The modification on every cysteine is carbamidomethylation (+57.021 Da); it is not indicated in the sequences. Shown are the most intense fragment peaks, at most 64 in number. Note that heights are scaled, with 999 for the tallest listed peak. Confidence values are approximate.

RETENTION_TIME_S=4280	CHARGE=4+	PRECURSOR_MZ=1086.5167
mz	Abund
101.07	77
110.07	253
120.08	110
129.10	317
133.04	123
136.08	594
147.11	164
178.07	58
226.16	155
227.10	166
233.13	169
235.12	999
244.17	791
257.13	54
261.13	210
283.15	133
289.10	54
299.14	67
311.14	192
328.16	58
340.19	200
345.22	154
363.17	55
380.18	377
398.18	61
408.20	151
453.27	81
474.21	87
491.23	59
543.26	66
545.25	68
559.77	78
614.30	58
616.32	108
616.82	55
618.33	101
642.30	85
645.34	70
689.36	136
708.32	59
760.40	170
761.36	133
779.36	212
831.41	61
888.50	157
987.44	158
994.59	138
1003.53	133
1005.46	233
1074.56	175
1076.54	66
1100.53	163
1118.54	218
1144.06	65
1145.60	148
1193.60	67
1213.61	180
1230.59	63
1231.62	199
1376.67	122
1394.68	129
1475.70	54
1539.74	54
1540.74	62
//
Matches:
1. HPYFYAPELLYYAQQYKQVFAECCQAADKAACLTPK - 0.99
Chemical formula: C199H288N48O56S3; Calculated mass: 4342.0326 Da; Bond coverage: 19 of 35; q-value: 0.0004; Protein: Albumin (ALB, A0A6J2DJK1); Organism: Zalophus californianus; Stretches of unproven order: H1-P2, P7-E8, Y12-Q25, C32-L33
Interpreted peaks:
101.07,imm(Q)
110.07,imm(H)
120.08,imm(F)
129.10,y1-H2O
133.04,imm(C(cam))
136.08,imm(Y)
147.11,y1
226.16,y2-H2O
227.10,PE internal
233.13,PY-CO internal
235.12,b2
244.17,y2
257.13,QQ internal
261.13,PY internal
283.15,YF-CO internal
289.10,CQ internal
311.14,YF internal
328.16,AQQ internal
340.19,PEL internal
345.22,y3
363.17,YAQ internal
380.18,b3-H2O
398.18,b3
408.20,PYF internal
453.27,PELL internal
474.21,YFY internal
491.23,YAQQ internal
545.25,b4
559.77,b9++
616.32,b10++
618.33,y5
642.30,PYFYA internal
689.36,y6
708.32,b5
760.40,y7
779.36,b6
888.50,y8
987.44,b8-H2O
1003.53,y9
1005.46,b8
1074.56,y10
1100.53,b9-H2O
1118.54,b9
1144.06,b18-NH3++
1145.60,y11
1193.60,b19-NH3++
1213.61,b10-H2O
1231.62,b10
1376.67,b11-H2O
1394.68,b11
1539.74,b12-H2O
1540.74,b12-H2O isotope

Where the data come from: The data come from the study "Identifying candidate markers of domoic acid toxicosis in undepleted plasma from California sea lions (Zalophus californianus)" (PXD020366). Material from Zalophus californianus was analysed. Sample conditions: material: plasma, undepleted. Digested with trypsin. Source instrument: Orbitrap Fusion Lumos.